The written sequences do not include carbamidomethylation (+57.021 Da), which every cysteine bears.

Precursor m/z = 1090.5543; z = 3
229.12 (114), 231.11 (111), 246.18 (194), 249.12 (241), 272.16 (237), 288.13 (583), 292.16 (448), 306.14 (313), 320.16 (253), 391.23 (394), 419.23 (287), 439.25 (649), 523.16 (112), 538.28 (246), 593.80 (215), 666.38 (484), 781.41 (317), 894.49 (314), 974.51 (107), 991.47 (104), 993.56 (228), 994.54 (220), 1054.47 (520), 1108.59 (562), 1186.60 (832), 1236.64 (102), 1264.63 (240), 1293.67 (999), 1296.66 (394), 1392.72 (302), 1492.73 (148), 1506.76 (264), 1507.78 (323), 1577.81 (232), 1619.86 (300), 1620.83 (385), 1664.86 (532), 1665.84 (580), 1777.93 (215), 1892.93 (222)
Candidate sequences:
#1 FTGLLM(+15.99)GM(+15.99)GNPLLDISANVGQDVLDKYEVK, probability 99%
Mods: oxidation on M6 and oxidation on M8
Chemical formula: C144H233N35O47S2
Monoisotopic mass: 3268.6360 Da
Precursor error: +1.6 ppm
Explained intensity: 72%
Protein match: Adenosine kinase (PHATRDRAFT_51242, B7GCE4)
Taxon: Phaeodactylum tricornutum
Measured neutral mass: 3268.641 Da
Peak assignments: {"y11+": 1293.67, "int(PLLD)": 439.25, "b3-H2O+": 288.13, "y9+": 1108.59, "y15+": 1664.86, "b10+": 1054.47, "y5+": 666.38, "int(KY)": 292.16, "a4+": 391.23, "y13+ iso1": 1507.78, "y6+": 781.41, "y7+": 894.49, "b3+": 306.14, "y12+": 1392.72, "b4+": 419.23, "y13+": 1506.76, "y4+": 538.28, "b2+": 249.12, "int(TGL)": 272.16, "y14+": 1577.81, "y8+": 993.56, "y17+": 1892.93, "y16+": 1777.93, "y2+": 246.18, "b14+": 1492.73, "int(LD)": 229.12, "b2-H2O+": 231.11, "y10+": 1236.64}

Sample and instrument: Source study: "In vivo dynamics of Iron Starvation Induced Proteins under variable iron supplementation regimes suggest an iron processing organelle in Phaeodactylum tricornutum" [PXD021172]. Organism(s): Phaeodactylum tricornutum. The sample: material: cells. Proteolysis: trypsin. Spectra were acquired on Q Exactive Plus.